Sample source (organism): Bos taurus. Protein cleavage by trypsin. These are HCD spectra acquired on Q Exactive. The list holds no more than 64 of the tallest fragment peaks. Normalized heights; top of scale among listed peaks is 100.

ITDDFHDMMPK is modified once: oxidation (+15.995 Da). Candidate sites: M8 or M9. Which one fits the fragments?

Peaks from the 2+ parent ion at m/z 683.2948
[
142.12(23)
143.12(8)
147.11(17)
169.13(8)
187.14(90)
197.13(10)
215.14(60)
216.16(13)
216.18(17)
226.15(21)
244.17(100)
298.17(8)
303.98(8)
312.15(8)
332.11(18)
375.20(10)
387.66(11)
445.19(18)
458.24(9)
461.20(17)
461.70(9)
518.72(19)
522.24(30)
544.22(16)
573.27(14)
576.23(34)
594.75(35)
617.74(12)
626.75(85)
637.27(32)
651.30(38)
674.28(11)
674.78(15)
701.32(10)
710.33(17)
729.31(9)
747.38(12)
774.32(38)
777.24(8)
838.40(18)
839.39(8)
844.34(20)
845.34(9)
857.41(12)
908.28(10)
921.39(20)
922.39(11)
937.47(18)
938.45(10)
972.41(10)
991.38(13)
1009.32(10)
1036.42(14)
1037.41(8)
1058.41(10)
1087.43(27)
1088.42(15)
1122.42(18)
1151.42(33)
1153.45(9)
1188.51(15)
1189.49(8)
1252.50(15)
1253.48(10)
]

A fit to y3 at 375.20 and b8 at 991.38 is obtained with M8 and not with M9. The modification resides on M8; written in full, ITDDFHDM[+15.9949]MPK.

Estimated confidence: very likely, 95%
Assigned peaks:
y1 147.11
a2 187.14
b2-H2O 197.13
b2 215.14
y2-H2O 226.15
y2 244.17
b3-H2O 312.15
int TDD 332.11
y3 375.20
y6++ 387.66
b4 445.19
y7++ 461.20
y8++ 518.72
y4 522.24
y5-CH4SO 573.27
y9++ 576.23
y10-CH4SO++ 594.75
y10-H2O++ 617.74
y10++ 626.75
y5 637.27
precursor-CH4SO++ 651.30
precursor-H2O++ 674.28
precursor-NH3++ 674.78
a6 701.32
y6-CH4SO 710.33
b6 729.31
y6 774.32
b7 844.34
y7 921.39
b8 991.38
y8 1036.42
b9 1122.42
y10 1252.50